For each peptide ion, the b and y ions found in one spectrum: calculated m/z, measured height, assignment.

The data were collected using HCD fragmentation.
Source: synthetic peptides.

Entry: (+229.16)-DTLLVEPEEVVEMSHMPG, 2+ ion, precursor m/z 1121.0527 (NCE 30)
173.092 3 "y2"
304.133 6 "y3"
345.197 8 "b1"
441.191 8 "y4"
446.245 5 "b2"
528.224 5 "y5"
559.329 12 "b3"
659.264 3 "y6"
672.413 27 "b4"
771.481 45 "b5"
788.307 2 "y7"
887.375 2 "y8"
900.524 80 "b6"
969.490 57 "b15^2"
1035.010 100 "b16^2"
1126.619 8 "b8"
1255.662 13 "b9"
1341.581 4 "y12"
1354.730 17 "b10"
1453.799 10 "b11"
1470.624 3 "y13"
1569.692 3 "y14"
1582.841 11 "b12"
1713.882 6 "b13"
1800.914 13 "b14"

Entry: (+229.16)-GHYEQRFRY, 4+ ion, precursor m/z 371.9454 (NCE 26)
182.081 2 "y1"
212.629 22 "b2^2"
287.192 15 "b1"
294.161 3 "b3^2"
334.177 3 "b6^3"
338.182 3 "y2"
354.510 3 "y7^3"
358.682 8 "b4^2"
385.209 32 "y5^2"
400.197 6 "y8^3"
422.711 2 "b5^2"
424.251 42 "b2"
435.233 1 "b8^3"
449.730 87 "y6^2"
485.251 6 "y3"
531.262 100 "y7^2"
587.314 2 "b3"
599.791 1 "y8^2"
716.357 1 "b4"

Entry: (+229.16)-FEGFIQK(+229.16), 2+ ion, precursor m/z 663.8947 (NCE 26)
376.276 62 "y1"
377.239 66 "b1"
504.334 57 "y2"
506.281 100 "b2"
563.303 22 "b3"
617.418 46 "y3"
710.371 49 "b4"
764.487 12 "y4"
821.508 90 "y5"
823.455 49 "b5"
950.551 56 "y6"
951.514 41 "b6"

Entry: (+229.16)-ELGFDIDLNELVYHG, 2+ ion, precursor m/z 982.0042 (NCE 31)
213.098 100 "y2"
359.213 17 "b1"
376.162 76 "y3"
472.297 12 "b2"
475.230 16 "y4"
588.314 14 "y5"
676.387 13 "b4"
791.414 46 "b5"
904.498 30 "b6"
944.484 27 "y8"
1019.525 61 "b7"
1132.609 30 "b8"
1246.652 16 "b9"
1375.694 38 "b10"
1488.778 24 "b11"
1587.847 27 "b12"

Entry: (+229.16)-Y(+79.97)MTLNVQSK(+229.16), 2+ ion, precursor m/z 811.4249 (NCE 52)
376.276 23 "y1"
463.308 22 "y2"
473.200 100 "b1"
591.366 7 "y3"
604.240 33 "b2"
690.435 2 "y4"
705.288 18 "b3"
804.478 1 "y5"
818.372 5 "b4"
932.415 9 "b5"

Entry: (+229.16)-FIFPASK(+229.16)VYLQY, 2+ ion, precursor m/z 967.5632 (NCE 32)
310.140 5 "y2"
377.239 64 "b1"
423.224 1 "y3"
490.323 82 "b2"
625.389 30 "b7^2"
637.391 88 "b3"
649.371 3 "y9^2"
674.923 59 "b8^2"
722.906 2 "y10^2"
734.444 5 "b4"
756.455 98 "b9^2"
805.481 10 "b5"
812.997 91 "b10^2"
877.026 100 "b11^2"
892.513 7 "b6"
1042.613 7 "y6"
1129.646 11 "y7"
1200.683 6 "y8"
1249.771 6 "b7"
1297.735 86 "y9"
1348.839 5 "b8"
1444.804 46 "y10"
1511.903 4 "b9"
1557.888 21 "y11"
1624.987 4 "b10"

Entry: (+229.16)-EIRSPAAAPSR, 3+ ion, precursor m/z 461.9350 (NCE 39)
175.119 42 "y1"
180.106 5 "y3^2"
262.151 2 "y2"
314.703 57 "b3^2"
335.188 10 "y7^2"
358.219 16 "b4^2"
359.204 48 "y3"
378.704 2 "y8^2"
430.241 20 "y4"
442.264 12 "b6^2"
456.754 2 "y9^2"
472.297 14 "b2"
477.782 37 "b7^2"
501.278 39 "y5"
513.296 100 "y10^2"
561.827 5 "b9^2"
572.315 22 "y6"
605.343 17 "b10^2"
669.368 36 "y7"
756.400 14 "y8"
954.557 2 "b7"
1025.585 3 "y10"

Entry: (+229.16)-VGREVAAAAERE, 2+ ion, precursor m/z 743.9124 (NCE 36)
304.162 57 "y2"
329.239 100 "b1"
386.260 24 "b2"
421.258 3 "b6^2"
433.204 3 "y3"
456.777 5 "b7^2"
492.295 9 "b8^2"
504.241 3 "y4"
527.814 13 "b9^2"
542.361 15 "b3"
551.286 4 "y10^2"
575.278 5 "y5"
579.797 10 "y11^2"
592.335 32 "b10^2"
646.315 5 "y6"
670.386 78 "b11^2"
717.353 9 "y7"
816.421 16 "y8"
912.546 6 "b7"
945.464 10 "y9"
983.584 6 "b8"
1054.621 7 "b9"
1183.663 19 "b10"

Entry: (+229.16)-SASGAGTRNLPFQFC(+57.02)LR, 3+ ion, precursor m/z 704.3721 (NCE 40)
175.119 66 "y1"
288.203 11 "y2"
298.155 6 "y4^2"
317.202 17 "b1"
388.239 12 "b2"
448.234 9 "y3"
459.254 20 "b8^2"
475.271 12 "b3"
484.245 4 "y7^2"
516.275 31 "b9^2"
532.293 24 "b4"
572.817 39 "b10^2"
595.302 15 "y4"
603.330 32 "b5"
621.344 8 "b11^2"
660.351 28 "b6"
675.859 2 "y10^2"
694.878 28 "b12^2"
723.361 18 "y5"
726.382 2 "y11^2"
754.893 2 "y12^2"
758.907 40 "b13^2"
761.399 14 "b7"
790.412 2 "y13^2"
832.441 10 "b14^2"
862.438 6 "y15^2"
870.429 22 "y6"
897.957 8 "y16^2"
912.457 6 "b15^2"
917.500 2 "b8"
967.482 100 "y7"
968.999 12 "b16^2"
1031.543 1 "b9"
1080.566 19 "y8"
1144.627 2 "b10"
1194.609 23 "y9"
1388.748 2 "b12"

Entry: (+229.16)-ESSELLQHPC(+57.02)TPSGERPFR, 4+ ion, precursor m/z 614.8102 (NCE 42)
175.119 28 "y1"
288.174 5 "y4^2"
322.187 2 "y2"
359.213 14 "b1"
419.240 21 "y3"
435.212 4 "y11^3"
446.245 9 "b2"
473.249 18 "y8^2"
523.773 12 "y9^2"
533.277 14 "b3"
575.341 4 "y4"
603.788 18 "y10^2"
652.314 72 "y11^2"
662.319 100 "b4"
720.844 3 "y12^2"
761.405 3 "y6"
775.404 74 "b5"
888.488 27 "b6"
945.490 7 "y8"
1016.546 13 "b7"
1046.538 3 "y9"

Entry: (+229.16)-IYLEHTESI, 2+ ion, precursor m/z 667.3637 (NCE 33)
110.071 46 "Imm-H"
132.102 4 "y1"
219.134 17 "y2"
343.254 11 "b1"
348.177 2 "y3"
443.255 98 "b5^2"
449.224 3 "y4"
493.779 87 "b6^2"
506.318 13 "b2"
558.300 80 "b7^2"
586.283 9 "y5"
601.816 56 "b8^2"
619.402 19 "b3"
715.326 2 "y6"
748.444 100 "b4"
885.503 22 "b5"
986.551 3 "b6"
991.473 2 "y8"

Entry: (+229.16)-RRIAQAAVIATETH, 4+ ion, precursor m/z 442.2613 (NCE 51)
156.077 100 "y1"
257.124 27 "y2"
271.690 6 "b2^2"
285.522 6 "b5^3"
309.201 2 "b6^3"
328.232 3 "b3^2"
363.750 21 "b4^2"
386.167 3 "y3"
386.271 4 "b1"
427.277 4 "b10^3"
427.780 47 "b5^2"
463.298 27 "b6^2"
487.215 3 "y4"
498.817 14 "b7^2"
542.372 1 "b2"
558.252 3 "y5"
726.494 2 "b4"
854.552 3 "b5"
925.589 3 "b6"
996.626 2 "b7"

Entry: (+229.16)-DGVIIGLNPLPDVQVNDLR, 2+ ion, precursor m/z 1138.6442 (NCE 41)
175.119 29 "y1"
288.203 74 "y2"
345.197 30 "b1"
402.219 65 "b2"
403.230 6 "y3"
501.287 100 "b3"
517.273 2 "y4"
614.371 51 "b4"
616.341 3 "y5"
727.455 16 "b5"
744.400 3 "y6"
784.477 26 "b6"
843.468 28 "y7"
897.561 6 "b7"
958.495 2 "y8"
1011.604 9 "b8"
1055.548 8 "y9"
1265.685 7 "y11"
1379.728 2 "y12"
1549.833 2 "y14"

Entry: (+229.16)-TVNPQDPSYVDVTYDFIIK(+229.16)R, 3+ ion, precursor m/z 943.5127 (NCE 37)
175.119 19 "y1"
266.692 1 "y2^2"
331.218 45 "b1"
379.776 2 "y4^2"
430.286 37 "b2"
453.310 67 "y5^2"
510.824 2 "y6^2"
532.377 6 "y2"
544.329 98 "b3"
592.355 4 "y7^2"
641.382 4 "b4"
642.879 8 "y8^2"
645.461 8 "y3"
692.414 38 "y9^2"
749.927 6 "y10^2"
758.545 6 "y4"
769.441 23 "b5"
799.461 4 "y11^2"
880.993 4 "y12^2"
884.468 100 "b6"
905.613 26 "y5"
924.509 4 "y13^2"
973.035 53 "y14^2"
1020.640 8 "y6"
1068.552 7 "b8"
1143.104 10 "y17^2"
1183.704 9 "y7"
1200.126 2 "y18^2"
1231.616 4 "b9"
1284.751 15 "y8"
1327.710 2 "b19^2"
1383.820 8 "y9"
1498.847 10 "y10"
1597.915 3 "y11"